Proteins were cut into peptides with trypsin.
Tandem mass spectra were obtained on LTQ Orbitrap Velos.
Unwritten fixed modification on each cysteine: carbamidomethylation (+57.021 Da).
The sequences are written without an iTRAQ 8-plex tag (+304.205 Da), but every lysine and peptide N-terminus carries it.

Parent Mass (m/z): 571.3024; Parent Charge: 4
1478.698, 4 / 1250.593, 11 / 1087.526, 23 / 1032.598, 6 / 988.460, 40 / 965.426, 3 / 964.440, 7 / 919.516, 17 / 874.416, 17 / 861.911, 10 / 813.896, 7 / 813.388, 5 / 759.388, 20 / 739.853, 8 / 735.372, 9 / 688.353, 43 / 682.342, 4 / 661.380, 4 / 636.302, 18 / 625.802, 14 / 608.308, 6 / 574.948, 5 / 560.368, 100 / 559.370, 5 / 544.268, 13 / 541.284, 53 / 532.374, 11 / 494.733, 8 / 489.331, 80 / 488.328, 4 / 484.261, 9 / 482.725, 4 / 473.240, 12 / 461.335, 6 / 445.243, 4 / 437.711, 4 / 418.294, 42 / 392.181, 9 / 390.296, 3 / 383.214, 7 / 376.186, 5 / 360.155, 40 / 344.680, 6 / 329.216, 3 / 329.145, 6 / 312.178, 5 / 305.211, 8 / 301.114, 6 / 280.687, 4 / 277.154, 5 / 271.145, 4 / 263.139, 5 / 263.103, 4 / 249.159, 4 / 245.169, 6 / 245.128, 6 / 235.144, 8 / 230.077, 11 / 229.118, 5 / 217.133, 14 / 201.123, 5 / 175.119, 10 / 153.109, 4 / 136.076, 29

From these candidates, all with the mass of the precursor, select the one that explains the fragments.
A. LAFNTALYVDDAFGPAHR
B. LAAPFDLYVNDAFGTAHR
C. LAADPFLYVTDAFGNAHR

Answer: B
Matched b and y ions per candidate: 5 for A, 28 for B and 17 for C.

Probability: 99%
Assignments:
136.08 → Y immonium
175.12 → y1
201.12 → internal DL-28
217.13 → internal PF-28
229.12 → internal DL
230.08 → internal ND
235.14 → internal YV-28
245.13 → internal PF
249.16 → internal LY-28
263.10 → internal FD
263.14 → internal YV
271.15 → y5^2+
277.15 → internal LY
301.11 → internal NDA
305.21 → tag ion
312.18 → y2
329.15 → internal VND
344.68 → y6^2+
360.16 → internal PFD
376.19 → internal FDL
383.21 → y3
390.30 → a1
392.18 → internal DLY
418.29 → b1
437.71 → y8^2+
461.34 → a2
473.24 → internal PFDL
484.26 → y4
489.33 → b2
494.73 → y9^2+
532.37 → a3
541.28 → y5
544.27 → y10^2+
560.37 → b3
574.95 → y15^3+
625.80 → y11^2+
636.30 → internal PFDLY
682.34 → y12^2+
688.35 → y6
735.37 → internal PFDLYV
739.85 → y13^2+
759.39 → y7
813.39 → y14^2+
813.90 → y14^2+ 13C
861.91 → y15^2+
874.42 → y8
919.52 → b6
988.46 → y9
1032.60 → b7
1087.53 → y10
1250.59 → y11
1478.70 → y13